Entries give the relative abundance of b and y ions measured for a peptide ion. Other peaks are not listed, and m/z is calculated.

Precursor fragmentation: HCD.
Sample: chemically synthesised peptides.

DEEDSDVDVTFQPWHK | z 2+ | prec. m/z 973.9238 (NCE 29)
147.1128 6 y1
245.0768 52 b2
284.1717 24 y2
374.1194 20 b3
470.2510 4 y3
489.1464 24 b4
567.3038 100 y4
576.1784 14 b5
691.2053 38 b6
695.3624 6 y5
787.3677 5 y13 2+
790.2737 19 b7
842.4308 19 y6
851.8890 5 y14 2+
905.3007 17 b8
943.4785 69 y7
1004.3691 6 b9
1042.5469 32 y8
1157.5739 63 y9
1256.6422 26 y10
1371.6692 15 y11
1458.7012 14 y12
1573.7281 8 y13

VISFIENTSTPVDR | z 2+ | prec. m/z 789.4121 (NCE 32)
175.1190 39 y1
213.1598 48 b2
290.1459 6 y2
300.1918 29 b3
389.2143 2 y3
447.2602 18 b4
486.2671 56 y4
560.3442 4 b5
587.3148 19 y5
674.3468 39 y6
689.3868 1 b6
775.3945 29 y7
889.4374 59 y8
904.4775 1 b8
1018.4800 100 y9
1131.5641 44 y10
1189.6100 4 b11
1278.6324 14 y11
1365.6644 57 y12

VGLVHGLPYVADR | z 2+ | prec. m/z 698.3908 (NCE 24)
175.1190 14 y1
270.1812 26 b3
290.1459 1 y2
361.1830 5 y3
369.2496 8 b4
460.2514 2 y4
506.3085 40 b5
514.2696 100 y9 2+
563.3300 11 b6
563.8038 24 y10 2+
620.3458 9 y11 2+
623.3148 3 y5
648.8566 13 y12 2+
676.4141 34 b7
720.3675 61 y6
833.4516 12 y7
890.4730 77 y8
936.5302 1 b9
1027.5320 50 y9
1035.5986 3 b10
1126.6003 4 y10
1221.6626 7 b12

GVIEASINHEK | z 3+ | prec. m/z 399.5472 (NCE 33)
147.1128 60 y1
157.0972 44 b2
276.1554 17 y2
320.6743 11 y5 2+
364.1903 27 y6 2+
399.7089 18 y7 2+
413.2143 67 y3
527.2573 92 y4
640.3413 32 y5
727.3734 88 y6
798.4105 100 y7
927.4531 43 y8

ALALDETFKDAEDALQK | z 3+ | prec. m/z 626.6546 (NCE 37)
147.1128 18 y1
185.1284 100 b2
256.1656 21 b3
275.1714 20 y2
388.2554 10 y3
459.2926 17 y4
509.2642 5 y9 2+
574.3195 8 y5
582.7984 3 y10 2+
633.3223 4 y11 2+
697.8436 4 y12 2+
703.3621 5 y6
755.3570 9 y13 2+
774.3992 9 y7
811.8990 5 y14 2+
847.4176 9 y15 2+
889.4261 17 y8
1017.5211 11 y9
1164.5895 7 y10
1265.6372 4 y11
1419.6638 2 b13
1509.7068 2 y13

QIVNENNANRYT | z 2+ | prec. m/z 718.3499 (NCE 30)
120.0655 2 y1
242.1499 100 b2
283.1288 5 y2
341.2183 13 b3
439.2299 8 y3
455.2613 2 b4
553.2729 11 y4
577.2891 4 b10 2+
584.3038 4 b5
624.3100 10 y5
738.3529 13 y6
852.3959 28 y7
981.4385 18 y8
1095.4813 51 y9
1194.5498 77 y10

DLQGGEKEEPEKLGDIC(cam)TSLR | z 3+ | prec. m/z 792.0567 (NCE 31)
175.1190 12 y1
229.1183 30 b2
288.2030 2 y2
357.1768 9 b3
375.2350 4 y3
414.1983 4 b4
471.2198 3 b5
476.2827 9 y4
517.7686 3 y9 2+
581.8161 18 y10 2+
600.2624 4 b6
636.3134 29 y5
646.3373 2 y11 2+
670.8201 2 b12 2+
694.8638 22 y12 2+
727.3621 13 b13 2+
728.3574 4 b7
749.3975 44 y6
755.8728 5 b14 2+
759.3851 5 y13 2+
813.3863 8 b15 2+
823.9064 4 y14 2+
857.4000 10 b8
864.4244 20 y7
887.9538 10 y15 2+
921.4459 100 y8
952.4751 3 y16 2+
980.9858 10 y17 2+
986.4425 26 b9
1009.4966 47 y18 2+
1034.5299 55 y9
1073.5259 8 y19 2+
1162.6249 7 y10
1212.5378 12 b11
1291.6675 3 y11
1340.6328 2 b12
1388.7202 14 y12
1517.7628 4 y13
1646.8054 2 y14

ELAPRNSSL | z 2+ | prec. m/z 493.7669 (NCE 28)
132.1019 24 y1
219.1339 13 y2
243.1339 33 b2
314.1711 5 b3
337.1850 31 y6 2+
372.7036 11 y7 2+
576.3100 6 y5
673.3628 100 y6
681.3679 1 b6
744.3999 64 y7
768.3999 3 b7
855.4319 6 b8
857.4839 2 y8

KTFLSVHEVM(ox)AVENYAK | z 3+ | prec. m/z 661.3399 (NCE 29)
147.1128 48 y1
218.1499 38 y2
230.1499 19 b2
381.2133 14 y3
407.2345 38 b7 2+
471.2235 10 y8 2+
471.7558 71 b8 2+
495.2562 19 y4
520.7577 5 y9 2+
521.2900 29 b9 2+
594.8077 33 b10 2+
624.2988 38 y5
630.3263 43 b11 2+
653.8085 48 y11 2+
676.4028 19 b6
679.8605 19 b12 2+
703.3427 14 y12 2+
723.3672 33 y6
744.3818 14 b13 2+
746.8586 33 y13 2+
794.4043 48 y7
801.4033 29 b14 2+
803.4007 48 y14 2+
813.4617 19 b7
876.9349 81 y15 2+
882.9349 10 b15 2+
918.4535 24 b16 2+
927.4587 100 y16 2+
941.4397 48 y8
1040.5081 38 y9
1169.5507 19 y10
1306.6096 19 y11

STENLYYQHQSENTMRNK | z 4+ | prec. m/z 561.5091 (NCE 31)
131.0815 1 y2 2+
147.1128 4 y1
189.0870 29 b2
261.1557 2 y2
318.1296 2 b3
325.1761 2 y5 2+
382.1976 5 y6 2+
415.5315 5 y10 3+
417.2568 2 y3
432.1725 2 b4
458.2177 1 y11 3+
490.2349 7 y8 2+
512.5721 21 y12 3+
545.2566 11 b5
548.2973 8 y4
554.2642 11 y9 2+
566.9266 39 y13 3+
604.6213 25 y14 3+
622.7936 52 y10 2+
642.6356 9 y15 3+
649.3450 7 y5
685.6498 7 y16 3+
686.8229 25 y11 2+
763.3879 14 y6
768.3546 100 y12 2+
849.8863 99 y13 2+
892.4305 4 y7
906.4283 21 y14 2+
963.4498 8 y15 2+
979.4626 13 y8
1107.5211 9 y9
1244.5801 3 y10

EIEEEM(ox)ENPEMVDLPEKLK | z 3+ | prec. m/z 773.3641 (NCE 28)
147.1128 16 y1
243.1339 47 b2
260.1969 9 y2
307.6972 12 y5 2+
364.2393 13 y6 2+
372.1765 15 b3
388.2918 12 y3
421.7527 4 y7 2+
471.2870 11 y8 2+
501.2191 8 b4
536.8072 10 y9 2+
601.3285 2 y10 2+
614.3872 87 y5
630.2617 4 b5
649.8549 85 y11 2+
706.8763 48 y12 2+
727.4713 48 y6
771.3976 49 y13 2+
842.4982 59 y7
844.9153 89 y14 2+
906.3397 3 b7
909.4366 78 y15 2+
941.5666 40 y8
973.9579 69 y16 2+
1038.4792 100 y17 2+
1072.6071 43 y9
1201.6497 7 y10
1298.7024 43 y11
1412.7454 7 y12

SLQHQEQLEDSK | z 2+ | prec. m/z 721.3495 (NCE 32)
147.1128 22 y1
201.1234 20 b2
234.1448 100 y2
329.1819 9 b3
349.1718 37 y3
426.2039 4 b7 2+
466.2408 23 b4
478.2144 25 y4
482.7460 2 b8 2+
557.2622 50 y9 2+
591.2985 18 y5
594.2994 26 b5
604.7808 3 b10 2+
621.2914 11 y10 2+
677.8335 7 y11 2+
719.3570 14 y6
723.3420 21 b6
848.3996 29 y7
851.4006 25 b7
964.4847 16 b8
976.4582 35 y8
1093.5272 12 b9
1113.5171 47 y9
1208.5542 24 b10
1241.5757 5 y10
1295.5862 4 b11

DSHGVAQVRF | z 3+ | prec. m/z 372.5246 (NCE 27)
166.0863 23 y1
211.1315 3 y3 2+
248.6112 2 b5 2+
275.1608 2 y4 2+
284.1297 3 b6 2+
322.1874 32 y2
340.1252 10 b3
397.1466 54 b4
421.2558 100 y3
457.2538 3 y8 2+
496.2150 64 b5
549.3143 62 y4
567.2521 37 b6
620.3515 15 y5
695.3107 4 b7
776.4413 3 y7

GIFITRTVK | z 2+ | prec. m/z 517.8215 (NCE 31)
147.1128 18 y1
171.1128 20 b2
246.1812 3 y2
318.1812 26 b3
347.2289 2 y3
359.2345 6 y6 2+
431.2653 1 b4
432.7687 85 y7 2+
489.3108 3 y8 2+
503.3300 8 y4
604.3777 65 y5
688.4141 2 b6
717.4617 65 y6
789.4617 8 b7
864.5302 100 y7
888.5302 16 b8